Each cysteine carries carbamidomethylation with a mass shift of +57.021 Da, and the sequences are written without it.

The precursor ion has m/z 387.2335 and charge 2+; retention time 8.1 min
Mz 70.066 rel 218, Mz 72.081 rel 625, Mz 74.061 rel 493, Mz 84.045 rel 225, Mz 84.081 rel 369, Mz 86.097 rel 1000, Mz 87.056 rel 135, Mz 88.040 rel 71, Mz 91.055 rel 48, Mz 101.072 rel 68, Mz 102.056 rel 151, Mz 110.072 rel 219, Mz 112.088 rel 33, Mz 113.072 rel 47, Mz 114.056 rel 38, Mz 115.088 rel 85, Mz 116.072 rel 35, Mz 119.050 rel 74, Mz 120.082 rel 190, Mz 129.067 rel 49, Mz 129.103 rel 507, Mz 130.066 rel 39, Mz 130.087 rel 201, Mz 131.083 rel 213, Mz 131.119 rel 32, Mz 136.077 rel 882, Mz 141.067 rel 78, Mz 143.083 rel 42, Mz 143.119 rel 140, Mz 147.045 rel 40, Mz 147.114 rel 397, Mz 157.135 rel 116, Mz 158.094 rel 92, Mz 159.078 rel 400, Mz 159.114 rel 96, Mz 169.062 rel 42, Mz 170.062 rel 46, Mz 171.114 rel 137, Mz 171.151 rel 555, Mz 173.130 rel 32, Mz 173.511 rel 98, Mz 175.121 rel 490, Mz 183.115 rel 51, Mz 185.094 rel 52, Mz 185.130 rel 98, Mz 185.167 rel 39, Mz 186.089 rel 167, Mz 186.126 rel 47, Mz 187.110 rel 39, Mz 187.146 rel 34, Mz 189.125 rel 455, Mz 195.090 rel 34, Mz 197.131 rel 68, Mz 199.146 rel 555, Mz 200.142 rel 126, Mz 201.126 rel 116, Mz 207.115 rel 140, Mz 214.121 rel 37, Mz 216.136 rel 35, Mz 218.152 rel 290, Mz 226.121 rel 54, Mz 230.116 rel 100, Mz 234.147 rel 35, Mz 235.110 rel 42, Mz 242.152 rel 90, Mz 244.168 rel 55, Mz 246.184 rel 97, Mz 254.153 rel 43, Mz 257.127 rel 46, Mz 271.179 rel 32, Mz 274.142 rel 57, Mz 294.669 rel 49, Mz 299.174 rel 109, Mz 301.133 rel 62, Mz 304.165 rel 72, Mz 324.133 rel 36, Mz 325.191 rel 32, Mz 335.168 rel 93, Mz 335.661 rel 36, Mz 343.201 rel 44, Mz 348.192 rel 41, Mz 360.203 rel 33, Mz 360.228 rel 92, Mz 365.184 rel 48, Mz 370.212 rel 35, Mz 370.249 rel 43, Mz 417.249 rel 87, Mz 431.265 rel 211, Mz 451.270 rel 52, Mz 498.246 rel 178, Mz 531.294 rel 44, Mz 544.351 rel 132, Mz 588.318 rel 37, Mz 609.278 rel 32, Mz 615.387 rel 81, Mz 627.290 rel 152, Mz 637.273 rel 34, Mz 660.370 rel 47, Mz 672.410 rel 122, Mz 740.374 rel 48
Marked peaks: y1 at 147.114; y2 at 246.184; y3 at 360.228; y4 at 431.265; y4^2+ at 216.136; y5 at 544.351; y6 at 615.387; y7 at 672.410; b2 at 159.078; b3 at 230.116; b4 at 343.201; y1-18 at 129.103; y1-17 at 130.087; b2-18 at 141.067; b4-18 at 325.191; a1 at 74.061; a2 at 131.083; GAL internal at 242.152; LAN internal at 299.174; ALAN internal at 370.212; imm V at 72.081; imm K-17 at 84.081; imm L/I at 86.097; imm N at 87.056
Best candidate: TGALANVK, near certain, 99%
Chemical formula: C33H60N10O11
Calculated monoisotopic mass: 772.4443 Da
Share of listed intensity explained: 40%
Bond coverage: 7 of 7
Taxon: Saccharomyces cerevisiae
Observed mass: 772.452 Da
Order not fixed by the main ion series: none

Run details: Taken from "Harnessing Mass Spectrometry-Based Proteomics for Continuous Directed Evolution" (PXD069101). Sample from Saccharomyces cerevisiae. Sample conditions: method: nano C18 LC, Orbitrap Fusion DDA, label-free. The sample was digested using trypsin. Method used for fragmentation: HCD.